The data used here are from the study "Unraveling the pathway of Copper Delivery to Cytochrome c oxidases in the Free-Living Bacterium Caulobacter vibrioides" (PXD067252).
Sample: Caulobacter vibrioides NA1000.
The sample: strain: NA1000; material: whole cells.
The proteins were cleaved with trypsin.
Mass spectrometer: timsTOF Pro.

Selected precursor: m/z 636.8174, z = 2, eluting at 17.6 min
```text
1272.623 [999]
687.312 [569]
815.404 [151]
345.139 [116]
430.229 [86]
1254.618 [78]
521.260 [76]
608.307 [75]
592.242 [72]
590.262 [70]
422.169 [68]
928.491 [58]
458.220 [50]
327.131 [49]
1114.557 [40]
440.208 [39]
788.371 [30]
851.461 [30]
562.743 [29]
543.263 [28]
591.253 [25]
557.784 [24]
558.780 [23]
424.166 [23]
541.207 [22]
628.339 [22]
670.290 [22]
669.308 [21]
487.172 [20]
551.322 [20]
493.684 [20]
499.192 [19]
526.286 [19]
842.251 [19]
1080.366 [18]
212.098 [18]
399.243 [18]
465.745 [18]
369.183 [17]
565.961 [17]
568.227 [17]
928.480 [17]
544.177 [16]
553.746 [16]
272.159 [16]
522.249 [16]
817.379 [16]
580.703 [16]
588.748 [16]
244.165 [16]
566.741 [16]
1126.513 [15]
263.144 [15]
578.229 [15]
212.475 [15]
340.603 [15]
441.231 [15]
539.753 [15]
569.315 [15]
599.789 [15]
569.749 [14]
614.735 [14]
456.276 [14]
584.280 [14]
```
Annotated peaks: 422.169: y3 +C[Carbamidomethyl]DK; 590.262: y5 +PA; 687.312: y6 +P; 815.404: y7 +K; 928.491: y8 +I; 1114.557: y10 +AD; 557.784: y10 2+; 608.307: y11 2+ +T; 345.139: b4; 458.220: b5 +I; 851.461: b9; 1126.513: b11 +C[Carbamidomethyl]D; 669.308: y6-H2O; 670.290: y6-NH3; 599.789: y11-NH3 2+; 327.131: b4-H2O; 440.208: b5-H2O; 430.229: a5; 1272.623: p; 541.207: internal PPAC[Carbamidomethyl]D
Sequence: GTADIKPPAC[Carbamidomethyl]DK 0.99
Error: +1.8 ppm | Taxon: Caulobacter vibrioides | Stretches of unproven order: A3-D4, P8-A9, C10-D11